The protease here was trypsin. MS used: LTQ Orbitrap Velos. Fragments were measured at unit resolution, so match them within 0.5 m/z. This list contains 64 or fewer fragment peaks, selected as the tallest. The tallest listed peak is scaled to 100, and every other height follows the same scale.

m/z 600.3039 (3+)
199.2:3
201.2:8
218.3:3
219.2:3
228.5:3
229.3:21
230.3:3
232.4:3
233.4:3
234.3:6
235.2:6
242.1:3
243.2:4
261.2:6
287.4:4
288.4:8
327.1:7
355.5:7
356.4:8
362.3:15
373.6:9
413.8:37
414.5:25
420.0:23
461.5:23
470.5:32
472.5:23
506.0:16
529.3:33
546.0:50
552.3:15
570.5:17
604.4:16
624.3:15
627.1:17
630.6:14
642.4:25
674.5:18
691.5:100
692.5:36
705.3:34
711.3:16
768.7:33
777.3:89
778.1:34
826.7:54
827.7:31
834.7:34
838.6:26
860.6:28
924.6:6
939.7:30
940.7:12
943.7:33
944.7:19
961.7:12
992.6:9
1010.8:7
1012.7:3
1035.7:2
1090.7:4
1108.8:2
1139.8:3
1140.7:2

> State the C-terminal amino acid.
Lysine (K).

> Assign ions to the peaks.
y2 +SK	234.3
y3 +Q	362.3
y5 +NQ	604.4
y6 +S	691.5
y7 +F	838.6
y7++	420.0
y8 +T	939.7
y8++	470.5
y9 +A	1010.8
y9++	506.0
b2 +ID	229.3
b6	529.3
b7 +L	642.4
b9 +FA	860.6
b10 +T	961.7
b11 +F	1108.8
y6-NH3	674.5
y8-H2O++	461.5
y9-H2O	992.6
y10-H2O	1139.8
y10-H2O++	570.5
y11-H2O++	627.1
b11-H2O	1090.7
b11-H2O++	546.0
a2	201.2
y6 13C	692.5
y8 13C	940.7

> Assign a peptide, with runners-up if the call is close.
IDGSGVLFATFSNQQSK, 0.99

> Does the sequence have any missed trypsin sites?
The peptide contains none.

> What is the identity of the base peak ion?
The peak at m/z 691.5 is y6: the last 6 residues (SNQQSK), charge 1+.

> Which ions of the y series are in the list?
y2, y3, y5, y6, y7, y8 and y9.

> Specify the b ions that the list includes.
b2, b6, b7, b9, b10 and b11.